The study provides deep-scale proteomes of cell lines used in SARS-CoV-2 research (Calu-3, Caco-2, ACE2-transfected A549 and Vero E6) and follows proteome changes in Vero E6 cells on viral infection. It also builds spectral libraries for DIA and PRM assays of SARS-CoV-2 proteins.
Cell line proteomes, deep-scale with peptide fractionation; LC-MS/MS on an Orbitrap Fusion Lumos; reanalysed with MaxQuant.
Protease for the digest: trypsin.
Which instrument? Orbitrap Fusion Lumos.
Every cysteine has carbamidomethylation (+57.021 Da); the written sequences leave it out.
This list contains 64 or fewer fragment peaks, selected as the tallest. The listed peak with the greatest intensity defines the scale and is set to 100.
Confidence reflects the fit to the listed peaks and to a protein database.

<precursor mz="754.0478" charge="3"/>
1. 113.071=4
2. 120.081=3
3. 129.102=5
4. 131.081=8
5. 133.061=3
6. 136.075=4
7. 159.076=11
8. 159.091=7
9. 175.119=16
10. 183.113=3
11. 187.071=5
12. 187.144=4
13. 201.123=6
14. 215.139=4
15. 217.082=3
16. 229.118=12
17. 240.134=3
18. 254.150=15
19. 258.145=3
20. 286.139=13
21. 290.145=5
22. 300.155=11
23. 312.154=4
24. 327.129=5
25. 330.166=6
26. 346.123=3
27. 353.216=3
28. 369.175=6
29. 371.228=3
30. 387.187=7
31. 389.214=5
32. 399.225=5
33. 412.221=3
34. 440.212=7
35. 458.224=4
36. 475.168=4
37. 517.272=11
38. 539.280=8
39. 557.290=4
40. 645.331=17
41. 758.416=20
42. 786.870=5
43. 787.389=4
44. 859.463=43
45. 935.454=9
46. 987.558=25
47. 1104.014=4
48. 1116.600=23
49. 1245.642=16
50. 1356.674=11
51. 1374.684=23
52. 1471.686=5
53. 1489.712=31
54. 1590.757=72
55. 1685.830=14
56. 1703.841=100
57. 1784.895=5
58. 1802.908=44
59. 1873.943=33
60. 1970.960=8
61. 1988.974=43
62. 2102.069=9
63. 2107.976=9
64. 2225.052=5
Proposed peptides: {"GTLDAVLTDEEEKTLQQVDR": "very high"}
Mods: none
Elemental formula: C94H158N26O38
Calculated mass: 2259.1230 Da
Share of listed intensity explained: 89%
Bonds covered: 18 of 19
Measured neutral mass: 2259.122 Da
Order not shown by the fragments: G1-T2
Peak assignments: 175.119 = y1 | 290.145 = y2 | 389.214 = y3 | 517.272 = y4 | 645.331 = y5 | 758.416 = y6 | 859.463 = y7 | 987.558 = y8 | 1116.600 = y9 | 1245.642 = y10 | 1374.684 = y11 | 1489.712 = y12 | 1590.757 = y13 | 1703.841 = y14 | 1802.908 = y15 | 1873.943 = y16 | 1988.974 = y17 | 2102.069 = y18 | 159.076 = b2 | 387.187 = b4 | 458.224 = b5 | 557.290 = b6 | 1356.674 = y11-18 | 1685.830 = y14-18 | 1784.895 = y15-18 | 254.150 = b3-18 | 369.175 = b4-18 | 440.212 = b5-18 | 539.280 = b6-18 | 131.081 = a2 | 187.071 = internal DA | 187.144 = internal TL-28 | 201.123 = internal LD-28 | 215.139 = internal TL | 217.082 = internal TD | 229.118 = internal LD | 240.134 = internal EK-18 | 258.145 = internal EK | 286.139 = internal DAV | 300.155 = internal LDA | 312.154 = internal TLD-18 | 330.166 = internal TLD | 346.123 = internal TDE | 399.225 = internal LDAV | 475.168 = internal TDEE